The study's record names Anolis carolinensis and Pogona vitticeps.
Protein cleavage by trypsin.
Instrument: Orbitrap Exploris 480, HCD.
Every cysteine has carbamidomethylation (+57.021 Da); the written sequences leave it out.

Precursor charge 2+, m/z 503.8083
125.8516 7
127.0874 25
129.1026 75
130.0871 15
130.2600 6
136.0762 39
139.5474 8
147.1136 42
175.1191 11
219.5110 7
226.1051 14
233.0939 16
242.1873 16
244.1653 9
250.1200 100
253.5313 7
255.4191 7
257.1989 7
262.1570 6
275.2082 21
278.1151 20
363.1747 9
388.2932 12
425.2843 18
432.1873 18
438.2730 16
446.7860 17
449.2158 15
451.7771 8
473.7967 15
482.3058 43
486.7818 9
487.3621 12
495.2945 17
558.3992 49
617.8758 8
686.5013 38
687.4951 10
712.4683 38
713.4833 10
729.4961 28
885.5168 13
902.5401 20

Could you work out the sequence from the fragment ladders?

The precursor m/z of 503.8083 at charge 2+ translates to a neutral mass of 1005.602 Da.

The y-ion series, read from the C-terminus, with a start of 19.018 (water plus a proton):
y1 147.1136: +128.0958 = K
y2 275.2082: +128.0946 = K
y3 388.2932: +113.0850 = L/I
y4 487.3621: +99.0689 = V
y5 558.3992: +71.0371 = A
y6 729.4961: +171.0969 = K(+43.01)
From the last y ion to the intact peptide (MH+): 277.11 = a gap that could be N + Y

Stepping through the b ions from the N-terminus, beginning from a proton (1.007):
b2 278.1151: +277.1078 = a gap that could be N + Y
b3 449.2158: +171.1007 = K(+43.01)

These singly charged ions give only part of the sequence: [277.1078 Da]K(carb)AVLKK. Any L could be I.

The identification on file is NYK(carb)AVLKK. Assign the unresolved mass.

NY accounts for the 277.1078 gap (calc. 277.106).
The whole peptide comes to 1005.597 Da, against 1005.602 measured.

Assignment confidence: highly likely
Annotated peaks:
ion	m/z
y(1)-H2O	129.10
y(1)-NH3	130.09
immonium Y	136.08
y(1)	147.11
internal LK	242.19
a(2)	250.12
y(2)-H2O	257.20
y(2)	275.21
b(2)	278.12
y(3)	388.29
b(3)-NH3	432.19
y(7)-NH3^2	438.27
y(7)^2	446.79
b(3)	449.22
y(4)	487.36
precursor-NH3^2	495.29
y(5)	558.40
y(6)-NH3	712.47
y(6)	729.50